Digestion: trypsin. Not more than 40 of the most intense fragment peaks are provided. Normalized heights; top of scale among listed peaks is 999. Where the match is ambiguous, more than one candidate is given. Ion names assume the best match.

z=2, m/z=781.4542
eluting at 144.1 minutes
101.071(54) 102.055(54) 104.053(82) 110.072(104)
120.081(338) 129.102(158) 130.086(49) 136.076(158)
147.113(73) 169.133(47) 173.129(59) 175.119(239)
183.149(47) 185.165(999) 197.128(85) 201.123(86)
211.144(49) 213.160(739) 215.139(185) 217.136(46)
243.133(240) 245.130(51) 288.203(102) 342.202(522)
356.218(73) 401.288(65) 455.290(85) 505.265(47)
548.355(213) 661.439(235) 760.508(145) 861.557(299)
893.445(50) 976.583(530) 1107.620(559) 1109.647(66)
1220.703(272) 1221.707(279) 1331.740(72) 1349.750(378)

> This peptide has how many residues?
13 residues.

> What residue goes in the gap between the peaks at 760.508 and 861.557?
Gap of 101.049 observed, consistent with residue mass 101.048 for threonine (T).

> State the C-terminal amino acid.
R (arginine).

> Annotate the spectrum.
{"y1 +R": 175.119, "y2 +L": 288.203, "y3 +I": 401.288, "y4 +F": 548.355, "y5 +I": 661.439, "y6 +V": 760.508, "y7 +T": 861.557, "y8 +D": 976.583, "y9 +M": 1107.620, "y10 +L": 1220.703, "y11 +E": 1349.750, "b2 +VI": 213.160, "b3 +E": 342.202, "b4 +L": 455.290, "y11-H2O": 1331.740, "a2": 185.165, "internal TV-CO": 173.129, "internal TV": 201.123, "internal IE-CO": 215.139, "internal LM-CO": 217.136, "internal IE": 243.133, "internal LM": 245.130, "internal IEL": 356.218, "immonium E": 102.055, "immonium M": 104.053, "immonium F": 120.081, "y10 M+1": 1221.707}

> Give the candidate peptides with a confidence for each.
{"VIELMDTVIFILR": "almost certain, 99%"}

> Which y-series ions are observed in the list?
y1, y2, y3, y4, y5, y6, y7, y8, y9, y10 and y11.

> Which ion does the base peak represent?
The peak at m/z 185.165 is assigned to a2, which represents the first 2 residues (VI), charge 1+, minus CO.

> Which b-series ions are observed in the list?
b2, b3 and b4.